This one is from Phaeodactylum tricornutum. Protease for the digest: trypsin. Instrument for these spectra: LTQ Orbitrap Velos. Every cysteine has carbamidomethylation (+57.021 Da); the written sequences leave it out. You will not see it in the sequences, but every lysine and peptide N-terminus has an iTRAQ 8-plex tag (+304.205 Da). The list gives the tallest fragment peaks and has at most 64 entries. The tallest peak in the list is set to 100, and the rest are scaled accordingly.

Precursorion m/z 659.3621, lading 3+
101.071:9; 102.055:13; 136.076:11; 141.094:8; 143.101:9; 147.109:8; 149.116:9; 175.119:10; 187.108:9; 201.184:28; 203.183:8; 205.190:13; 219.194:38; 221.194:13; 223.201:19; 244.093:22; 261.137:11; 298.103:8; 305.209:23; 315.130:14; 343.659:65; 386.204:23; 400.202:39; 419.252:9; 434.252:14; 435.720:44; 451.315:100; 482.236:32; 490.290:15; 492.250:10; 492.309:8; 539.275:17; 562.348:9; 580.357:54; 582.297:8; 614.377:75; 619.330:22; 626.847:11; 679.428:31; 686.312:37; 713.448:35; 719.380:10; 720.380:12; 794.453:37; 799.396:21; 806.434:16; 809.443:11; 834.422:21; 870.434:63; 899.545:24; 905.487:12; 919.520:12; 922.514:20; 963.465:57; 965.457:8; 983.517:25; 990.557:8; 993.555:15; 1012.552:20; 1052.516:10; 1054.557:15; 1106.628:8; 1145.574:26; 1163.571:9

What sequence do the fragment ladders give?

Taking the precursor at m/z 659.3621 with its charge of 3+, we get a neutral mass of 1975.064 Da.

Starting from water plus a proton (19.018), the y series reads from the C-terminus:
y1 451.315: +432.297 = K(+304.21)
y2 580.357: +129.042 = E
y3 679.428: +99.071 = V
y4 794.453: +115.025 = D
y5 922.514: +128.061 = Q
y6 993.555: +71.041 = A
y7 1106.628: +113.073 = L/I
Delta mass, final y ion to intact peptide (MH+): 869.44 = a gap, left open

b-ion ladder, read starting at the N-terminus, from a single proton (1.007):
b2 539.275: +538.268 = possibly M(+15.99) + S, after taking off the terminal +304.21
b3 686.312: +147.037 = M(+15.99)
b4 799.396: +113.084 = L/I
b5 870.434: +71.038 = A
b6 983.517: +113.083 = L/I
b7 1054.557: +71.040 = A

Combined: [538.268]M[Oxidation]LALAQDVEK. These steps give only the mass of each gap. L is written for L/I.

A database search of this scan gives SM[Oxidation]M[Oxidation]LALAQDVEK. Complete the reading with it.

- [iTRAQ8plex]-SM[Oxidation]: calculated 538.273, observed 538.268
Calculated mass 1975.058 Da; observed 1975.064 Da.

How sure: secure, 99%
Peaks accounted for: 451.32 [y(1)] | 580.36 [y(2)] | 679.43 [y(3)] | 794.45 [y(4)] | 922.51 [y(5)] | 993.56 [y(6)] | 1106.63 [y(7)] | 539.28 [b(2)] | 686.31 [b(3)] | 799.40 [b(4)] | 870.43 [b(5)] | 983.52 [b(6)] | 1054.56 [b(7)] | 562.35 [y(2)-H2O] | 905.49 [y(5)-NH3] | 806.43 [b(5)-CH4SO] | 919.52 [b(6)-CH4SO] | 990.56 [b(7)-CH4SO] | 315.13 [internal-AQD] | 101.07 [imm. Q] | 102.06 [imm. E] | 305.21 [whole tag]